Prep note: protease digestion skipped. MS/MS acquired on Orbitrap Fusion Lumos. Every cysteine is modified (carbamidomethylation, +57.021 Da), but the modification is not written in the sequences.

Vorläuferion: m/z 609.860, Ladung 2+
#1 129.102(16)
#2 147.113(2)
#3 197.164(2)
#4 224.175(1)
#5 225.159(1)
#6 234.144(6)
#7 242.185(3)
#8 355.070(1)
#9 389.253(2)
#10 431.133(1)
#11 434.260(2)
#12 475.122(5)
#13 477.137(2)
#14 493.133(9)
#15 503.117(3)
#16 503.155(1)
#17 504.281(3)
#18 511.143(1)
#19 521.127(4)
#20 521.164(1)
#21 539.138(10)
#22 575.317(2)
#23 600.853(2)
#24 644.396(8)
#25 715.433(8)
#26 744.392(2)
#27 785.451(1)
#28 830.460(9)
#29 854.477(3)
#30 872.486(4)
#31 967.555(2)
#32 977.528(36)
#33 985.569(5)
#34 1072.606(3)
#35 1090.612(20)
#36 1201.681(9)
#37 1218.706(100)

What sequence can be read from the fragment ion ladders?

The precursor ion (m/z 609.860, charge 2+) has a neutral mass of 1217.705 Da.

y ions in order from the C-terminus, measured from water plus a proton (19.018):
y1 147.113: +128.095 = K
y2 234.144: +87.031 = S
y4 434.260: +200.116 = perhaps L/I + S, or T + V (order unknown)
y6 644.396: +210.136 = perhaps L/I + P (order unknown)
y7 715.433: +71.037 = A
y8 830.460: +115.027 = D
y9 977.528: +147.068 = F
y10 1090.612: +113.084 = L/I
Last y -> MH+ (whole peptide): 128.10 = K

b ladder, starting at 1.007 for a proton, read from the N-terminus:
b2 242.185: +241.178 = perhaps K + L/I (order unknown)
b3 389.253: +147.068 = F
b4 504.281: +115.028 = D
b5 575.317: +71.036 = A
b7 785.451: +210.134 = perhaps L/I + P (order unknown)
b8 872.486: +87.035 = S
b9 985.569: +113.083 = L/I
b10 1072.606: +87.037 = S
The gap from the last b ion to the whole peptide (MH+, less water) is 128.10, which corresponds to K

These singly charged ions give only part of the sequence: KLFDA(210.134 Da)SLSK. Mass does not tell L from I, so L stands for either.

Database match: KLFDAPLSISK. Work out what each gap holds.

210.134: PL, 210.137 by calculation
Its calculated mass is 1217.702 Da, and the precursor gives 1217.705.

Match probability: 0.99
Peak labels: y1-H2O (129.102) | y1 (147.113) | b2-H2O (224.175) | b2-NH3 (225.159) | y2 (234.144) | b2 (242.185) | b3 (389.253) | y4 (434.260) | b4 (504.281) | b5 (575.317) | precursor-H2O++ (600.853) | y6 (644.396) | y7 (715.433) | b7 (785.451) | y8 (830.460) | b8-H2O (854.477) | b8 (872.486) | b9-H2O (967.555) | y9 (977.528) | b9 (985.569) | b10 (1072.606) | y10 (1090.612) | precursor (1218.706)